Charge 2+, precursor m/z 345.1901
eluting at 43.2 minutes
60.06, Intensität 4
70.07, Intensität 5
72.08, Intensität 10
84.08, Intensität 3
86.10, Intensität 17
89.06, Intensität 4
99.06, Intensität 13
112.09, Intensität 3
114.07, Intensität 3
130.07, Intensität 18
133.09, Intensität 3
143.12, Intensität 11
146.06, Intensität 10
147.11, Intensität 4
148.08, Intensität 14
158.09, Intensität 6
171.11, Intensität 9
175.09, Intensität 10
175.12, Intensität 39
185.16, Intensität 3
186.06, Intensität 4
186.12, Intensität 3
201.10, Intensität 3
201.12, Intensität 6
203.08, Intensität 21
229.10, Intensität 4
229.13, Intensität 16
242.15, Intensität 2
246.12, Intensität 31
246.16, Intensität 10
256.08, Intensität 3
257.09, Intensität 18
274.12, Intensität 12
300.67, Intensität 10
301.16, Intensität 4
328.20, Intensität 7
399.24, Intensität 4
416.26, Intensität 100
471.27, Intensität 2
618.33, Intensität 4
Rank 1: MAAVAAR (prob. 65%)
Measured neutral mass: 688.366 Da
Ions assigned: 72.08 = imm(V), 112.09 = imm(R-NH3), 143.12 = int. AV-CO, 158.09 = y1-NH3+, 171.11 = int. AV, 175.09 = a2+, 175.12 = y1+, 203.08 = b2+, 229.13 = y2-NH3+, 242.15 = int. AAV, 246.12 = a3+, 246.16 = y2+, 274.12 = b3+, 399.24 = y4-NH3+, 416.26 = y4+

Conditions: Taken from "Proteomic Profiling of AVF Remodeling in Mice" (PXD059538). Sample: Mus musculus. Recorded for this sample: material: inferior vena cava tissue; time: postoperative day 7. Enzymatic digestion was performed using trypsin. Acquired on Q Exactive HF.